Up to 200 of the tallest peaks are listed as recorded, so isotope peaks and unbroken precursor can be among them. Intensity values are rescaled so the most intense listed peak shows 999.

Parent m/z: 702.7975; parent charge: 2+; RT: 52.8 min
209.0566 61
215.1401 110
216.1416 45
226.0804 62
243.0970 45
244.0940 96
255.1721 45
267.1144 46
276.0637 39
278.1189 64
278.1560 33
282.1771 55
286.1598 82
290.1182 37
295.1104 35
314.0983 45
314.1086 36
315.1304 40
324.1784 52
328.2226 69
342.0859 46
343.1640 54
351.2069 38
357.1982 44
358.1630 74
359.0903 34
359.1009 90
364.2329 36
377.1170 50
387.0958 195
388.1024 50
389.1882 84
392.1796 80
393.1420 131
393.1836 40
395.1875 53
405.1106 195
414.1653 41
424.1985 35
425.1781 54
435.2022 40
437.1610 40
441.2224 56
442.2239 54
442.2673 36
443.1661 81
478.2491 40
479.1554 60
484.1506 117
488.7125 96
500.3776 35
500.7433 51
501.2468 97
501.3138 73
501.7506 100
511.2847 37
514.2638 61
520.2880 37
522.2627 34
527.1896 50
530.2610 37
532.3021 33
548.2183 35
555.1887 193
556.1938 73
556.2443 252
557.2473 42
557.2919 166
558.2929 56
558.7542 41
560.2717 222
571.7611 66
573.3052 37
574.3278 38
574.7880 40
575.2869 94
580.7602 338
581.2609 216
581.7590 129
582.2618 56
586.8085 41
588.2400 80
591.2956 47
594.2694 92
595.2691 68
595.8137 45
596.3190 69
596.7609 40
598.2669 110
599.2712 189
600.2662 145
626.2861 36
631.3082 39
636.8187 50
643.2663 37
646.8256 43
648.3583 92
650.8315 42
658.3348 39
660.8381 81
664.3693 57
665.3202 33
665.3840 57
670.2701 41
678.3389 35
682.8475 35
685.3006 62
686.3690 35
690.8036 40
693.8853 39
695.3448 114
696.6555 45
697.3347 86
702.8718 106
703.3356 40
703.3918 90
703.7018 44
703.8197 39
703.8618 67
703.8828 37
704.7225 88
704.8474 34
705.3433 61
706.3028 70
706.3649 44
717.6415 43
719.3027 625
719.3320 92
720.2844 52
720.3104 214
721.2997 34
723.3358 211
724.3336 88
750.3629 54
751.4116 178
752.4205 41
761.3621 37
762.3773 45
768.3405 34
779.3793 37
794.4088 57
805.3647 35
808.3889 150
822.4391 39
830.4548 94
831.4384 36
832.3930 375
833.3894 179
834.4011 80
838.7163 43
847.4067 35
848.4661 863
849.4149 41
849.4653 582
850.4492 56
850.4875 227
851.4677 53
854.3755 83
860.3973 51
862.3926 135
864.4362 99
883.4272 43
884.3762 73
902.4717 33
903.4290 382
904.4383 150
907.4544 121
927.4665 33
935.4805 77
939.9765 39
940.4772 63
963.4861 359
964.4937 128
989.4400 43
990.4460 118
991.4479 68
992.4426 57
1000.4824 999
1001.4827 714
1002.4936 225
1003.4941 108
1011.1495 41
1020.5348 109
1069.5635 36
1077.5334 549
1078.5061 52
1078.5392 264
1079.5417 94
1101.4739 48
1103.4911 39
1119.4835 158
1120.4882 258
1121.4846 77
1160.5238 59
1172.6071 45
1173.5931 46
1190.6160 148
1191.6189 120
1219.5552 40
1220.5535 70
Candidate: EDC(cam)PALYDYMK
Certainty: very strong
PTMs: carbamidomethylation on C3 | Formula: C61H89N13O21S2 | Calculated monoisotopic mass: 1403.5737 Da | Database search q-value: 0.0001 | Measured neutral mass: 1403.580 Da | Stretches of unproven order: E1-D2, M10-K11
Peak identities: 278.1560 y2+; 377.1170 a3+; 387.0958 b3-H2O+; 388.1024 b3-H2O+ M+1; 392.1796 int LYD; 393.1836 int LYD M+1; 405.1106 b3+; 441.2224 y3+; 484.1506 b4-H2O+; 500.7433 y8++; 555.1887 b5-H2O+; 556.1938 b5-H2O+ M+1; 556.2443 y4+; 557.2473 y4+ M+1; 560.2717 int PALYD; 571.7611 y9-H2O++; 580.7602 y9++; 581.2609 y9++ M+1; 581.7590 y9++ M+2; 582.2618 y9++ M+3; 719.3027 y5+; 720.3104 y5+ M+1; 723.3358 int PALYDY; 724.3336 int PALYDY M+1; 832.3930 y6+; 833.3894 y6+ M+1; 903.4290 y7+; 1000.4824 y8+; 1001.4827 y8+ M+1; 1002.4936 y8+ M+2; 1003.4941 y8+ M+3; 1160.5238 y9+
Likely interfering peptide: TLINDPSYNLVR, charge 2, m/z 702.88; its peaks: 215.1401 b2+; 328.2226 b3+; 442.2673 b4+; 501.3138 y4+; 557.2919 b5+; 751.4116 y6+; 848.4661 y7+; 904.4383 b8+; 963.4861 y8+; 1077.5334 y9+; 1190.6160 y10+

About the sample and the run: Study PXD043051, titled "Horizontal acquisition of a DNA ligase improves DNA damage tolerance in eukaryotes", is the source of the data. Biological source: Adineta vaga. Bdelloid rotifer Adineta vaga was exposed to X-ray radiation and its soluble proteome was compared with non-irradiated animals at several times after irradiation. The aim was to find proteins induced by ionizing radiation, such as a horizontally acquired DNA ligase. Sample conditions: material: whole animal soluble protein extract. Digestion protease: trypsin. Acquisition was done on timsTOF Pro.